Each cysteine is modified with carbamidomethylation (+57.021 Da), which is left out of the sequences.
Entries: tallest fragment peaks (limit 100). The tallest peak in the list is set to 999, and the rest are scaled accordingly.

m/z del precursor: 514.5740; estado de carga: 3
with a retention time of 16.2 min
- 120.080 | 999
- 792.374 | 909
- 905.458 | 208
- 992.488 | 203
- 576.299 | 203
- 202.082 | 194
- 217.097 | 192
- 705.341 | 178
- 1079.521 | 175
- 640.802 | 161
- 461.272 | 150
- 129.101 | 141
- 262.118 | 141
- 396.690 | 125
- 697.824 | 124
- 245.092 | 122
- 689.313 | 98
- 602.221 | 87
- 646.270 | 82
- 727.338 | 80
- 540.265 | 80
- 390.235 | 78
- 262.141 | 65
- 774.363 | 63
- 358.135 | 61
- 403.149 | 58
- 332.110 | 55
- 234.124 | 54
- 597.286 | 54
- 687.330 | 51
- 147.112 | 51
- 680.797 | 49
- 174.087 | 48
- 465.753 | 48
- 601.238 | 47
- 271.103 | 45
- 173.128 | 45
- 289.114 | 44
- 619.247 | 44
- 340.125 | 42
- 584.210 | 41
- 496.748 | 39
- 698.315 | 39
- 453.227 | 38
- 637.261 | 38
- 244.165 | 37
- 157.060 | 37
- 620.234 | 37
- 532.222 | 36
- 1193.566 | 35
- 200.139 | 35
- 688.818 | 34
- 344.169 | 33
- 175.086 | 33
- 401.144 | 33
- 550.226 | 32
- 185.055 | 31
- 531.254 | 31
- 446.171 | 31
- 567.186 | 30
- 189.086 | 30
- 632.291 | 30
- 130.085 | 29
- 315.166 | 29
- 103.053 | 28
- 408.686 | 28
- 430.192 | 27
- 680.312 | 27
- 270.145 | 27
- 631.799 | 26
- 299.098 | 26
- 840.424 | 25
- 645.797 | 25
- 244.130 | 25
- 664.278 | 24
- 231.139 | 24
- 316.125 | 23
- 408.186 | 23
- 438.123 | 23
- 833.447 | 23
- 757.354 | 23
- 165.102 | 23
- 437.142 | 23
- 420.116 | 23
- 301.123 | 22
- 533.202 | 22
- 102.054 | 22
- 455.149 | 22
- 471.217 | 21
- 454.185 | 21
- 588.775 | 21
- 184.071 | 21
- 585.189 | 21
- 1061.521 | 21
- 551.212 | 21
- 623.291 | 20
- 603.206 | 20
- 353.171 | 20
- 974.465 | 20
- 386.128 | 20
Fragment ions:
y1	147.11
y2	262.14
y3	390.24
y4	461.27
y4 2+	231.14
y5	576.30
y6	705.34
y6 2+	353.17
y7	792.37
y7 2+	396.69
y8	905.46
y9	992.49
y9 2+	496.75
y10	1079.52
y10 2+	540.27
y11	1193.57
y11 2+	597.29
y13 2+	697.82
b2	262.12
b5	550.23
b6	637.26
y1-H2O	129.10
y1-NH3	130.09
y2-H2O	244.13
y6-H2O	687.33
y6-H2O 2+	344.17
y7-H2O	774.36
y10-H2O	1061.52
y10-H2O 2+	531.25
y11-NH3 2+	588.78
y12-H2O 2+	631.80
y12-NH3 2+	632.29
y13-H2O 2+	688.82
b2-NH3	245.09
b4-NH3	446.17
b5-NH3	533.20
b6-H2O	619.25
b6-NH3	620.23
a2	234.12
int NS-CO	174.09
int NS-H2O	184.07
int AK	200.14
int NS	202.08
int SNS-H2O	271.10
int SNS	289.11
int DAK	315.17
int NSN	316.13
int SED	332.11
int SEDA	403.15
int DAKD	430.19
imm E	102.05
imm F	120.08
Sequence: FNSNSSISEDAKDK (almost certain, 99%)
Mods: none
Formula: C63H100N18O27
Monoisotopic mass: 1540.7005 Da
Precursor mass error: -0.2 ppm
Intensity explained: 73%
Bonds covered: 13 of 13
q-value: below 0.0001
Protein's organism: Toxoplasma gondii
Observed mass: 1540.700 Da

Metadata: Sample source (organism): Toxoplasma gondii ME49. The protein sample was treated with trypsin for digestion. Instrument = Orbitrap Eclipse.